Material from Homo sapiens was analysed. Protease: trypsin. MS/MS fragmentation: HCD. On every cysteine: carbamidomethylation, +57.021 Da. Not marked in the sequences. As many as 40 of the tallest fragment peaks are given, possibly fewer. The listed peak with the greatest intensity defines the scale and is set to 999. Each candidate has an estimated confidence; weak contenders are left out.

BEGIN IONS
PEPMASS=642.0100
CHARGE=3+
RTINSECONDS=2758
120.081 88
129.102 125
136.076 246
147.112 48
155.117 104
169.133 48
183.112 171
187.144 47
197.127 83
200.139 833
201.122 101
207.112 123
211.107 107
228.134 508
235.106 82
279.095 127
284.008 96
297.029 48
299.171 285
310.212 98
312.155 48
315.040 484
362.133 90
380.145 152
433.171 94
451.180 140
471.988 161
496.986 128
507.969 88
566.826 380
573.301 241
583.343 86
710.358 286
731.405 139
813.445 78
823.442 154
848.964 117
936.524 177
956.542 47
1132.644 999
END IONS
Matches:
- NLAYDTLPVLIHGNGPTK with an M+1 precursor [highly likely, 90%]
Formula: C87H139N23O26 | Monoisotopic mass: 1922.0262 Da | Intensity explained: 73% | Protein match: Procollagen-lysine,2-oxoglutarate 5-dioxygenase 1 (PLOD1, Q02809) | Location: 230-247 | Species: Homo sapiens | Measured neutral mass: 1923.008 Da (M+1 peak) | Order not fixed by the main ion series: N1-L2, D5-L7, P8-V9, G13-T17
Ions assigned: y1 at 147.112, y6 at 573.301, y7 at 710.358, y8 at 823.442, y9 at 936.524, y11 at 1132.644, y11²⁺ at 566.826, y14²⁺ at 731.405, b2 at 228.134, b3 at 299.171, y1-H2O at 129.102, b2-NH3 at 211.107, a2 at 200.139, int(PV-CO) at 169.133, int(PV) at 197.127, int(AY-CO) at 207.112, int(AY) at 235.106, int(YD) at 279.095, int(LPV) at 310.212, int(YDT-H2O) at 362.133, int(YDT) at 380.145, int(AYDT) at 451.180, imm(Y) at 136.076